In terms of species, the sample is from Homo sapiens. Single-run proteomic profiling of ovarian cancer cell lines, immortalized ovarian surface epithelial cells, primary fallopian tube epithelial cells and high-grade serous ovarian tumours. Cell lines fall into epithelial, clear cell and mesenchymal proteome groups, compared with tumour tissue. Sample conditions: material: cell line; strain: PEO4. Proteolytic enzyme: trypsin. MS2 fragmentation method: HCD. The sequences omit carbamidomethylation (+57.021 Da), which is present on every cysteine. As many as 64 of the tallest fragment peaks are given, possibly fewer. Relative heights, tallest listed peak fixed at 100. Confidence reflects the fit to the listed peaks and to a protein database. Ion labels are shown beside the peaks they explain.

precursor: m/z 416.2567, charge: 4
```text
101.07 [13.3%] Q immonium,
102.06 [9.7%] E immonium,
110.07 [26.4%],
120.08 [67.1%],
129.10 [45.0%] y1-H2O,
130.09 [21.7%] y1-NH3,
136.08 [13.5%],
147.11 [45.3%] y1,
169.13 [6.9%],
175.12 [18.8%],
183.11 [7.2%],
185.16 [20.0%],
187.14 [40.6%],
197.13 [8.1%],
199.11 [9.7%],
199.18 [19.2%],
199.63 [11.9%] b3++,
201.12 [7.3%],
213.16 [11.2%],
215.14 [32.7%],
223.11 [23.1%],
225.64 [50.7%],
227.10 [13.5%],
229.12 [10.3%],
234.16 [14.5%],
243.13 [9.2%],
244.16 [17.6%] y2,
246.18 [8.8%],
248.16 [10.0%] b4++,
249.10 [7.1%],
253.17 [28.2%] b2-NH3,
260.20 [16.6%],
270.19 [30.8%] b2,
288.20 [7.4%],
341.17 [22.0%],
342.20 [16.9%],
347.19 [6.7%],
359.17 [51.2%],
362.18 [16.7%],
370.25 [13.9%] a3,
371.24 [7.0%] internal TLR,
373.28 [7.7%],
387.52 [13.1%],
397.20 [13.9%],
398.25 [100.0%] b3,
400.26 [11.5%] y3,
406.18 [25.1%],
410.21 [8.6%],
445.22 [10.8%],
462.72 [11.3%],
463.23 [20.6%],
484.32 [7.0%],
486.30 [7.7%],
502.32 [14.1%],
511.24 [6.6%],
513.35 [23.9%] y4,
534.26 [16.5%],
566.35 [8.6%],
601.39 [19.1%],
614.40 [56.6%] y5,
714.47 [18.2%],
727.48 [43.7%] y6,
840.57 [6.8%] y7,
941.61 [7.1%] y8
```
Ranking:
1. LRQPPETLLTLRPK (confidence 99%)
Elemental formula: C75H132N22O20 | Monoisotopic mass: 1660.9988 Da | Precursor mass error: -0.7 ppm | Intensity explained: 39% | Bonds covered: 11 of 13 | Protein: Up-regulator of cell proliferation (URGCP, Q8TCY9) | Location: 582-595 | Taxon: Homo sapiens | Measured neutral mass: 1660.998 Da | Residues whose order the peaks leave open: L1-R2, P5-E6